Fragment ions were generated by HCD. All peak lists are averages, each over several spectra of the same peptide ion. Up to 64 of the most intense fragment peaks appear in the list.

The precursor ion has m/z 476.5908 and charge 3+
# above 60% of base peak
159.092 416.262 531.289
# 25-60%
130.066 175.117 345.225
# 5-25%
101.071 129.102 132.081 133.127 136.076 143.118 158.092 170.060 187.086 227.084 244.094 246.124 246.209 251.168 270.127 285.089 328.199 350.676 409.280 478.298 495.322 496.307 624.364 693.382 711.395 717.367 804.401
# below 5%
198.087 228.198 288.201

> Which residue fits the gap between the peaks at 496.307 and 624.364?
Observed difference: 128.057. Matching residue: glutamine (Q). Residue mass: 128.059.

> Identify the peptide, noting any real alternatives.
K(+4)LYSQSWDAGLR
Reliability: 99%
Other possibilities: none in contention

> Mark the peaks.
y1+ = 175.117, y2+ = 288.201, y3+ = 345.225, y4+ = 416.262, y5+ = 531.289, y6+ = 717.367, y7+ = 804.401, b2+ = 246.209, b3+ = 409.280, b4+ = 496.307, b5+ = 624.364, b6+ = 711.395, y1-NH3+ = 158.092, y3-NH3+ = 328.199, y6-NH3++ = 350.676, b2-H2O+ = 228.198, b4-H2O+ = 478.298, b6-H2O+ = 693.382, int(DAG) = 244.094, imm(Q) = 101.071, imm(Y) = 136.076, imm(W) = 159.092

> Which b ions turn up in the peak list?
b2, b3, b4, b5 and b6.

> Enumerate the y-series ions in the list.
y1, y2, y3, y4, y5, y6 and y7.

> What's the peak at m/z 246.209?
m/z 246.209: b2+, the first 2 residues (KL), charge 1+.